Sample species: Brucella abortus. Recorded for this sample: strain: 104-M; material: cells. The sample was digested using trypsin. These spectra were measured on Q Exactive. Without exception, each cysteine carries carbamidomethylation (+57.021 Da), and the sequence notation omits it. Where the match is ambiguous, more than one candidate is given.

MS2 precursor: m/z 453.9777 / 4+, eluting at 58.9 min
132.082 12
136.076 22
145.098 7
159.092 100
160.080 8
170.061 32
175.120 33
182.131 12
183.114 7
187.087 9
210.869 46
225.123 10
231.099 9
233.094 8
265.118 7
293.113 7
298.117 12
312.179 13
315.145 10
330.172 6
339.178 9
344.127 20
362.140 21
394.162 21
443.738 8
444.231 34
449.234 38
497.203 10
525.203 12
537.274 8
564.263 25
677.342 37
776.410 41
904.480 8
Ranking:
- MTEYVVWQVLDHHR (99%)
Mods: none; Chemical formula: C82H121N23O22S; Theoretical neutral mass: 1811.8777 Da; Precursor mass error: +2.2 ppm; Explained intensity: 77%; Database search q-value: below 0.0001; Source protein: D-isomer specific 2-hydroxyacid dehydrogenase family protein (BruAb1_0005, Q57G06); Taxon: Brucella abortus; Neutral mass: 1811.882 Da; Order not shown by the fragments: M1-T2, V5-W7
Annotation: 136.076 (imm. Y), 159.092 (imm. W), 175.120 (y1), 225.123 (y3++), 231.099 (internal TE), 233.094 (b2), 265.118 (internal EY-CO), 293.113 (internal EY), 312.179 (y2), 315.145 (internal WQ), 330.172 (y5-H2O++), 339.178 (y5++), 344.127 (b3-H2O), 362.140 (b3), 394.162 (internal TEY), 443.738 (y7-H2O++), 444.231 (y7-NH3++), 449.234 (y3), 525.203 (b4), 537.274 (y8-NH3++), 564.263 (y4), 677.342 (y5), 776.410 (y6), 904.480 (y7)